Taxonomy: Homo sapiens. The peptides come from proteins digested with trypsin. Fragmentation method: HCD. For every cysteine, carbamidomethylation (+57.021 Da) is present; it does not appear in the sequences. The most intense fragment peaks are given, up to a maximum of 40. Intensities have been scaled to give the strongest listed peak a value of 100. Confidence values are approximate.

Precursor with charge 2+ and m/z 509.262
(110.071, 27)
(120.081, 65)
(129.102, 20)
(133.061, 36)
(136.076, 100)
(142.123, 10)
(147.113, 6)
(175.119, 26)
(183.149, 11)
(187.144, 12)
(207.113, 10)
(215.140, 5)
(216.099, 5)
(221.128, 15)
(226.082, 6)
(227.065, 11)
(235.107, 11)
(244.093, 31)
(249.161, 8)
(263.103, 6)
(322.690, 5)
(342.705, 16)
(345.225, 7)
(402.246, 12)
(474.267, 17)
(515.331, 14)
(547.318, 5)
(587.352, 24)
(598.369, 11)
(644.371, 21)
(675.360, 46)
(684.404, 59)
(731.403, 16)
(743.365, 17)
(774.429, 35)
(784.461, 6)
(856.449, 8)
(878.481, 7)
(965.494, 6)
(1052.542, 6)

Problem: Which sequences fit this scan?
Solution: DQVCINLR
Confidence: firm, 99%
Other candidates: none close

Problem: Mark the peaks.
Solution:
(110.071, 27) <?>
(120.081, 65) <?>
(129.102, 20) <?>
(133.061, 36) <?>
(136.076, 100) <?>
(142.123, 10) <?>
(147.113, 6) <?>
(175.119, 26) <y1>
(183.149, 11) <?>
(187.144, 12) <?>
(207.113, 10) <?>
(215.140, 5) <?>
(216.099, 5) <a2>
(221.128, 15) <?>
(226.082, 6) <b2-18>
(227.065, 11) <b2-17>
(235.107, 11) <?>
(244.093, 31) <b2>
(249.161, 8) <?>
(263.103, 6) <?>
(322.690, 5) <?>
(342.705, 16) <?>
(345.225, 7) <?>
(402.246, 12) <y3>
(474.267, 17) <?>
(515.331, 14) <y4>
(547.318, 5) <?>
(587.352, 24) <?>
(598.369, 11) <?>
(644.371, 21) <?>
(675.360, 46) <y5>
(684.404, 59) <?>
(731.403, 16) <?>
(743.365, 17) <?>
(774.429, 35) <y6>
(784.461, 6) <?>
(856.449, 8) <?>
(878.481, 7) <?>
(965.494, 6) <?>
(1052.542, 6) <?>

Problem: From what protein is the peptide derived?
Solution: EGF-containing fibulin-like extracellular matrix protein 1 (EFEMP1, Q12805), residues 187 to 194.

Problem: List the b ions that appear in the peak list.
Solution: b2.

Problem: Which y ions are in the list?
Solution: y1, y3, y4, y5 and y6.